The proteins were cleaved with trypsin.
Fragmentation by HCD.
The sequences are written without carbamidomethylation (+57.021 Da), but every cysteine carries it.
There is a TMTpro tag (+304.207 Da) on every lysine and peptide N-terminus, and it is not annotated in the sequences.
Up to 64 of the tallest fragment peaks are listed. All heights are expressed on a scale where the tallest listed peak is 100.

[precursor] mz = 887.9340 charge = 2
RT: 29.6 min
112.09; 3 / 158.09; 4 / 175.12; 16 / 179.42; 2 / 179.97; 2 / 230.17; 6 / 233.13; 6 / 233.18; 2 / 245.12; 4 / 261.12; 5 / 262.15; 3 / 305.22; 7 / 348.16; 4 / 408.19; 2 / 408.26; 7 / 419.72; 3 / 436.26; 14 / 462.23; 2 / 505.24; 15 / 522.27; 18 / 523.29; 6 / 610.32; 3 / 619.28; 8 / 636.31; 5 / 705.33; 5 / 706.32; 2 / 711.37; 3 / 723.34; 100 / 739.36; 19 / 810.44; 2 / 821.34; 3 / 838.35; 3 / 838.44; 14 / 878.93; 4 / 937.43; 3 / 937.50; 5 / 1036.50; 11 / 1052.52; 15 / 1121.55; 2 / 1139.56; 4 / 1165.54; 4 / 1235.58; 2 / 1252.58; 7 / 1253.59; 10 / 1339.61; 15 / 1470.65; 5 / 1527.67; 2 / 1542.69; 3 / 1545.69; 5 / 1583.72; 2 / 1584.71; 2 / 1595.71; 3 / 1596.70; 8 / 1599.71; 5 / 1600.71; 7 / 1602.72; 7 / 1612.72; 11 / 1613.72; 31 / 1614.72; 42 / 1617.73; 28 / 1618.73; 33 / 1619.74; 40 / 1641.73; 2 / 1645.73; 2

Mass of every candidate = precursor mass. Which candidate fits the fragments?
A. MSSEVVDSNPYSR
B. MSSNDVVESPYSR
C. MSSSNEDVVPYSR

The answer is A. A count of matched b and y ions gives 17 for A, 10 for B and 10 for C.

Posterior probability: 0.99
What each peak is:
| m/z | ion |
|---|---|
| 112.09 | immonium R-NH3 |
| 158.09 | y1-NH3+ |
| 175.12 | y1+ |
| 233.13 | internal-PY-CO |
| 245.12 | y2-NH3+ |
| 261.12 | internal-PY |
| 262.15 | y2+ |
| 305.22 | cleaved tag |
| 348.16 | internal-PYS |
| 408.19 | y3-NH3+ |
| 408.26 | a1+ |
| 436.26 | b1+ |
| 505.24 | y4-NH3+ |
| 522.27 | y4+ |
| 523.29 | b2+ |
| 610.32 | b3+ |
| 619.28 | y5-NH3+ |
| 636.31 | y5+ |
| 705.33 | y6-H2O+ |
| 711.37 | a4+ |
| 723.34 | y6+ |
| 739.36 | b4+ |
| 821.34 | y7-NH3+ |
| 878.93 | prec-H2O++ |
| 937.50 | b6+ |
| 1036.50 | y9+ |
| 1052.52 | b7+ |
| 1121.55 | b8-H2O+ |
| 1139.56 | b8+ |
| 1165.54 | y10+ |
| 1235.58 | b9-H2O+ |
| 1252.58 | y11+ |
| 1253.59 | b9+ |
| 1339.61 | y12+ |
| 1583.72 | b12-NH3+ |
| 1584.71 | b12-NH3+ 13C |